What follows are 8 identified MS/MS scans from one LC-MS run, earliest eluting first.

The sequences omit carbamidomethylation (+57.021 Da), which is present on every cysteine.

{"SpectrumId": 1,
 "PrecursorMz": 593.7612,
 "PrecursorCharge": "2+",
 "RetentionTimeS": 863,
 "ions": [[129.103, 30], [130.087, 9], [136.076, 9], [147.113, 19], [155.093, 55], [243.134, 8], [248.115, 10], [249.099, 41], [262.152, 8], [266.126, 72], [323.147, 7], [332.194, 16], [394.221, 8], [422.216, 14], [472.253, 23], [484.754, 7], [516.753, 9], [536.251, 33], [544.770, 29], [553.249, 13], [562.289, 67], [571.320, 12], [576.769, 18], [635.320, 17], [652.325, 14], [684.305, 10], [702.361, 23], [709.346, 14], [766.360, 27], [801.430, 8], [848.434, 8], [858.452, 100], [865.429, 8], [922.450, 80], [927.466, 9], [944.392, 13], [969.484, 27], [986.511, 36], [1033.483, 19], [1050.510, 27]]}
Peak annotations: b2 (243.134) | y5 (684.305) | y7 (944.392)
Proposed peptide: LEMEHDQER
Confidence: probable, 90%
Other possibilities: none

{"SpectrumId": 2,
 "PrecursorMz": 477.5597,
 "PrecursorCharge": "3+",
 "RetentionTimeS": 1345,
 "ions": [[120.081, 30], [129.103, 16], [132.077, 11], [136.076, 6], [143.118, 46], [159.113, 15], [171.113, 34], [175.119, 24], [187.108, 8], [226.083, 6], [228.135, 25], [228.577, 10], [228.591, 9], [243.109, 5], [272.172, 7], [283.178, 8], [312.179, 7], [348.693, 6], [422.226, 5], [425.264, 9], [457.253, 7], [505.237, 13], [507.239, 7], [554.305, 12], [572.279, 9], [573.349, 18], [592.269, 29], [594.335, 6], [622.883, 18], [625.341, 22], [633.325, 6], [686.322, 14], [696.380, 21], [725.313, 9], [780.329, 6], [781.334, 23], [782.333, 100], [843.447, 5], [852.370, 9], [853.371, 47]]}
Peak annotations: Imm-F (120.081) | y1 (175.119) | b2-NH3 (226.083) | b2 (243.109) | y2 (312.179) | y6 2+ (348.693) | y7 2+ (422.226) | y3 (425.264) | y4 (554.305) | y5 (625.341) | y6 (696.380) | y7 (843.447)
Proposed peptide: NQEDTFAAELHR
Confidence: confident, 99%
Other possibilities: none

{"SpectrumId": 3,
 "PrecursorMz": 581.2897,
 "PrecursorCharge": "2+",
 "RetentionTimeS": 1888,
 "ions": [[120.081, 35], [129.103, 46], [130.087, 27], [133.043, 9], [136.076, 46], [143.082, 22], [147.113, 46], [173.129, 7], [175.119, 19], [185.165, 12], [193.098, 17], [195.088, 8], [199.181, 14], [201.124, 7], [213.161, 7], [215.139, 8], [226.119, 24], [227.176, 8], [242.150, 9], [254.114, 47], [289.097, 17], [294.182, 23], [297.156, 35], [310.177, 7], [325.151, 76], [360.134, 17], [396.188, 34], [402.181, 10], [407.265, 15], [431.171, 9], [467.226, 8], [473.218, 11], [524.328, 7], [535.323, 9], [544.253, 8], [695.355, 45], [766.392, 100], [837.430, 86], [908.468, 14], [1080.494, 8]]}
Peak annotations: Imm-F (120.081) | y1-H2O (129.103) | y1-NH3 (130.087) | Imm-C(cam) (133.043) | internal AA (143.082) | y1 (147.113) | a3 (226.119) | internal QL (242.150) | b3 (254.114) | internal CQ (289.097) | y2 (294.182) | a4 (297.156) | b4 (325.151) | internal ACQ (360.134) | b5 (396.188) | internal CQL (402.181) | y3 (407.265) | internal AACQ (431.171) | b6 (467.226) | internal ACQL (473.218) | y4 (535.323) | y5 (695.355) | y6 (766.392) | y7 (837.430) | y8 (908.468)
Proposed peptide: (-17.03)-QAAAAACQLFK
Confidence: confident, 99%
Other possibilities: none

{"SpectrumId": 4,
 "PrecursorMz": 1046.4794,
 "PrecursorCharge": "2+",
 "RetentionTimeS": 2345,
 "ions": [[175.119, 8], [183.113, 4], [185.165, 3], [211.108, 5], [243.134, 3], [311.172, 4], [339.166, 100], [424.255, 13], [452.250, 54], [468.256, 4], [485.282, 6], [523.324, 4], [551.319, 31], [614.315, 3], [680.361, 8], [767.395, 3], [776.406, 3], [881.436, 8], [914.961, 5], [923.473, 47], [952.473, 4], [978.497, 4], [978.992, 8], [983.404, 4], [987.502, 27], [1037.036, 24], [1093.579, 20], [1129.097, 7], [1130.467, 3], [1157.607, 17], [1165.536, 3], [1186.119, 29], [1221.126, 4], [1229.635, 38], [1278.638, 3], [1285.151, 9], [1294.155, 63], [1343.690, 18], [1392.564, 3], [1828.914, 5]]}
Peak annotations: y1 (175.119) | b2 (243.134) | y8 (983.404) | y9 (1130.467) | y11 (1392.564)
Proposed peptide: ELIGSSLDFFGQSYDEER
Confidence: probable, 90%
Other possibilities: none

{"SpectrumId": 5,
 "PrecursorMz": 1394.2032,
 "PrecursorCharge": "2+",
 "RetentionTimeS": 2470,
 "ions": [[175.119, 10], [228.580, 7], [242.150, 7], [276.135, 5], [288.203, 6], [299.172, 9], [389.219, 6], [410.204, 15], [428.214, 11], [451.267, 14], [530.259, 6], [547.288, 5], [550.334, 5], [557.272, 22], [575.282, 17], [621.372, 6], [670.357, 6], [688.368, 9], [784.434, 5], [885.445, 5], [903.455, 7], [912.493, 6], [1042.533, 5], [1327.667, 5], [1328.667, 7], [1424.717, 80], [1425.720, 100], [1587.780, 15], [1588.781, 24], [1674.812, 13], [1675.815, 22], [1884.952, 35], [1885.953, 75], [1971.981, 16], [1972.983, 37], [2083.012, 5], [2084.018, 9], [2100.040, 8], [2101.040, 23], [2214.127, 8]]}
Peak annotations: y1 (175.119) | internal LQ (242.150) | internal QF (276.135) | y2 (288.203) | internal GLQ (299.172) | internal LQF (389.219) | b4-H2O (410.204) | b4 (428.214) | y3 (451.267) | a5 (547.288) | y4 (550.334) | b5-H2O (557.272) | b5 (575.282) | y5 (621.372) | b6-H2O (670.357) | b6 (688.368) | y6 (784.434) | b8-H2O (885.445) | b8 (903.455) | y7 (912.493) | y11 (1327.667) | y11 M+1 (1328.667) | y12 (1424.717) | y12 M+1 (1425.720) | y13 (1587.780) | y13 M+1 (1588.781) | y14 (1674.812) | y14 M+1 (1675.815) | y16 (1884.952) | y16 M+1 (1885.953) | y17 (1971.981) | y17 M+1 (1972.983) | y18-NH3 (2083.012) | y18-NH3 M+1 (2084.018) | y18 (2100.040)
Proposed peptide: EGLQFIQSPLSYPGTQEQYAVYLR
Confidence: confident, 99%
Other possibilities: none

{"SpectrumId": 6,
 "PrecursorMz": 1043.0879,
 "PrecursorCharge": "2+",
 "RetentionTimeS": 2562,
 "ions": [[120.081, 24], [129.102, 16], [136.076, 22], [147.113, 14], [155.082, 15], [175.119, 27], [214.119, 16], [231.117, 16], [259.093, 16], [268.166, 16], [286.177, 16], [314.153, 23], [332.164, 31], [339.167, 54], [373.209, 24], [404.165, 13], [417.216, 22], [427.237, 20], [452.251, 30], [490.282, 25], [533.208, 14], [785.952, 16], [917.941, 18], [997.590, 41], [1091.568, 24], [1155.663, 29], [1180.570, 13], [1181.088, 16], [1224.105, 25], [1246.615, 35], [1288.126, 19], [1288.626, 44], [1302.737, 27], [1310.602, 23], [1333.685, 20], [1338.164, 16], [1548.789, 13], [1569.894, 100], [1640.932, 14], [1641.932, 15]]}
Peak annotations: Imm-F (120.081) | y1-H2O (129.102) | y1 (147.113) | b2 (231.117) | internal PGL (268.166) | internal TIA (286.177) | b3-H2O (314.153) | b3 (332.164) | y3 (373.209) | internal MTIA (417.216) | b4-H2O (427.237) | y9 (997.590) | y11 (1155.663) | y12 (1302.737) | y15 (1569.894) | y16 (1640.932) | y16 M+1 (1641.932)
Proposed peptide: VMTIAPGLFGTPLLTSLPEK
Confidence: probable, 90%
Other possibilities: none

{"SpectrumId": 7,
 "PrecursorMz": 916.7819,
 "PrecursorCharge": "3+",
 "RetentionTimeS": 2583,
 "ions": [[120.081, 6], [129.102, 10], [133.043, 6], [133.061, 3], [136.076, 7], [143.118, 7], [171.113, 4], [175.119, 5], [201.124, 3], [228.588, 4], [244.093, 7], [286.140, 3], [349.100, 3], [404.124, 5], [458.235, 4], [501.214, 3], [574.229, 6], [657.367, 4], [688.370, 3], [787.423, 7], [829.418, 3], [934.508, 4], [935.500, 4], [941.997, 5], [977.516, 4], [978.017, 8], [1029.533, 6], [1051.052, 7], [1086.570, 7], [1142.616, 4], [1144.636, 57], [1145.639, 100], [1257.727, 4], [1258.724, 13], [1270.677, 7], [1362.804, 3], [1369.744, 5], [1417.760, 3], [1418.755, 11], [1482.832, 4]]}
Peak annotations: Imm-F (120.081) | Imm-C(cam) (133.043) | y1 (175.119) | a2 (201.124) | internal AGD (244.093) | internal CGM (349.100) | y4 (458.235) | y6 (657.367) | y8 (829.418) | y18 2+ (941.997) | y19 2+ (977.516) | y19 2+ M+1 (978.017) | y10 (1029.533) | y20 2+ (1051.052) | y21 2+ (1086.570) | y11 (1142.616) | y12 (1270.677) | y13 (1369.744) | y14 (1482.832)
Proposed peptide: LDCGMAFAGDEVLVQLLSGDKAPEGR
Confidence: confident, 99%
Other possibilities: none
Further peaks fit a co-eluting peptide: GIDQCIPLFVEAALER, charge 2, m/z 915.97; its peaks: b2 (171.113) | b3 (286.140) | b5 (574.229) | y10 (1144.636) | y11 (1257.727) | y12 (1417.760)

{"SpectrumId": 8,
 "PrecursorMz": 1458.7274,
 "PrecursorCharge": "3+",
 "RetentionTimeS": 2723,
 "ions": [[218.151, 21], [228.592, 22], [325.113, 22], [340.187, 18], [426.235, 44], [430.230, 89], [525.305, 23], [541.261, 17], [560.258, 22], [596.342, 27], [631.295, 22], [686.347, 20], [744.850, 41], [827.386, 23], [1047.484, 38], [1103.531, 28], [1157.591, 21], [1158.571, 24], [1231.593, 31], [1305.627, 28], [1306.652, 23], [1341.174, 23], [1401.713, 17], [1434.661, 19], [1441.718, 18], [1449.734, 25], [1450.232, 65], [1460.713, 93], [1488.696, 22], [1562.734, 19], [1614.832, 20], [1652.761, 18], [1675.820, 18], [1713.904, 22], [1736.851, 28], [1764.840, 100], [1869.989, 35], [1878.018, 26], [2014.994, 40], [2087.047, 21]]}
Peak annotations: y2 (218.151) | internal PEI (340.187) | internal PSLQ (426.235) | y4 (430.230) | internal PSLQV (525.305) | y5-NH3 (541.261) | internal PSLQVA (596.342) | y6 (686.347) | b12 2+ (744.850) | b7 (827.386) | b9 (1103.531) | b10 (1231.593) | y11 (1305.627) | b23-H2O 2+ (1341.174) | y12 (1434.661) | b12 (1488.696) | y13 (1562.734) | y14 (1675.820) | a14 (1736.851) | b14 (1764.840) | y17 (2014.994)
Proposed peptide: RGPECVQYLQQEYLPSLQVAPEIIQEFCQALQQPDAK
Confidence: probable, 90%
Other possibilities: none

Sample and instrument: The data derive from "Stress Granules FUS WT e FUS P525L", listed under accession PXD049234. Sample organism: Homo sapiens. The study characterises the protein content of stress granules in a neural human cell model carrying wild-type FUS or the ALS-linked FUS P525L mutant. Stress granules induced by arsenite were immunoprecipitated through GFP-tagged G3BP1, with beads-only controls, in triplicate. Experimental condition: material: stress granule immunoprecipitate; genotype: FUS wild type; treatment: anti-GFP pull-down (GFP-G3BP1); stress: sodium arsenite 0.5 mM. Proteins were cut into peptides with trypsin. Recorded with HCD fragmentation (instrument: Orbitrap Exploris 480).